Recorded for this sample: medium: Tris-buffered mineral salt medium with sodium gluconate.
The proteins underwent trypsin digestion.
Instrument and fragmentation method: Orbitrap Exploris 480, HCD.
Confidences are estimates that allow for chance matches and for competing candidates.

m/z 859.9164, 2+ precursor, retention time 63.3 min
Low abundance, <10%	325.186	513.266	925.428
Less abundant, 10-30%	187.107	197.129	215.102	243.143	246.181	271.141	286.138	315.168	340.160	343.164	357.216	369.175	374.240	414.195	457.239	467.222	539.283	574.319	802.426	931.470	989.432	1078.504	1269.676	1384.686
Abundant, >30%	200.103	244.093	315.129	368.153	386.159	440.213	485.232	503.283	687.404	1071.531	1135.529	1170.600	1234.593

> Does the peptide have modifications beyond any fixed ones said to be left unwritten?
Yes. Reportable: oxidation on M9.

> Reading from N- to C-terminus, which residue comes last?
Lysine, K.

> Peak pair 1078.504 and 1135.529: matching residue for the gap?
A residue mass of 57.021, that of glycine (G), matches the observed gap of 57.025.

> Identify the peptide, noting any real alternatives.
AAGADVVGM(+15.99)EDLAEQVK
P(correct): 99%
Other possibilities: none

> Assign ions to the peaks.
y2	246.181
y3	374.240
y4	503.283
y5	574.319
y6	687.404
y7	802.426
y8	931.470
y9	1078.504
y10	1135.529
y11	1234.593
b3	200.103
b4	271.141
b6	485.232
y3-NH3	357.216
y8-H2O++	457.239
y10-CH4SO	1071.531
y11-CH4SO	1170.600
y13-CH4SO	1384.686
b5-H2O	368.153
b6-H2O	467.222
a4	243.143
internal-DV-CO	187.107
internal-DV	215.102
internal-GAD	244.093
internal-ADV	286.138
internal-AGAD	315.129

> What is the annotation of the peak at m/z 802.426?
The ion at m/z 802.426 is y7, corresponding to the last 7 residues (DLAEQVK), charge 1+.

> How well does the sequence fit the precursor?
Calculation gives m/z 859.9169, hence an error of -0.6 ppm.